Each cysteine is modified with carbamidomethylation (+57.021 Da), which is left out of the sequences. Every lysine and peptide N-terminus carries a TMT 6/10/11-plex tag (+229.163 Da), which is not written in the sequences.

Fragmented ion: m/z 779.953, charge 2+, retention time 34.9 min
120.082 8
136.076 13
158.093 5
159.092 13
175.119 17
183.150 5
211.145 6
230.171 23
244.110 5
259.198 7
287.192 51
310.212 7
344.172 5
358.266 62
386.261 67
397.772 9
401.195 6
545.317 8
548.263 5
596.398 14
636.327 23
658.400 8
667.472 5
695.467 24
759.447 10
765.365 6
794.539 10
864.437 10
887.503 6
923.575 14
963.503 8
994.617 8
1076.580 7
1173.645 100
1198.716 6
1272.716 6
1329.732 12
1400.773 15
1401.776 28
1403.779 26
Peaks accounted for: 175.119 = y1, 636.327 = y5, 765.365 = y6, 864.437 = y7, 963.503 = y8, 1173.645 = y10, 1272.716 = y11, 287.192 = b1, 386.261 = b2, 596.398 = b4, 695.467 = b5, 794.539 = b6, 923.575 = b7, 994.617 = b8, 1198.716 = b10, 158.093 = y1-NH3, 344.172 = y2-NH3, 401.195 = y3-NH3, 548.263 = y4-NH3, 259.198 = a1, 358.266 = a2, 667.472 = a5, 183.150 = internal PL-CO, 211.145 = internal PL, 244.110 = internal GW, 310.212 = internal VPL, 120.082 = imm F, 159.092 = imm W, 230.171 = tag ion
Assignment: GVPLVVEAFGWR, 99%
PTMs: only the fixed ones
Elemental formula: C72[13C]4H116N17[15N]O17
Bonds covered: 9 of 11
Source protein: Phosphoenolpyruvate carboxykinase [GTP], mitochondrial (PCK2, P21642)
Organism: Gallus gallus
Order not shown by the fragments: P3-L4, F9-G10

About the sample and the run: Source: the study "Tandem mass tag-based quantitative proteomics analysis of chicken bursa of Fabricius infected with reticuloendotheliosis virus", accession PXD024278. The material is from Gallus gallus. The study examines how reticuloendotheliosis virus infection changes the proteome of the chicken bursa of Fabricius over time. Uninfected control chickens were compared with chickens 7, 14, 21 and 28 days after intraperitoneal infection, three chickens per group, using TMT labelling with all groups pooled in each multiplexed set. Recorded for this sample: strain: specific-pathogen-free chicken; material: bursa of Fabricius; fraction: 5. Enzymatic digestion was performed using trypsin. Fragmentation: HCD; instrument: Q Exactive Plus.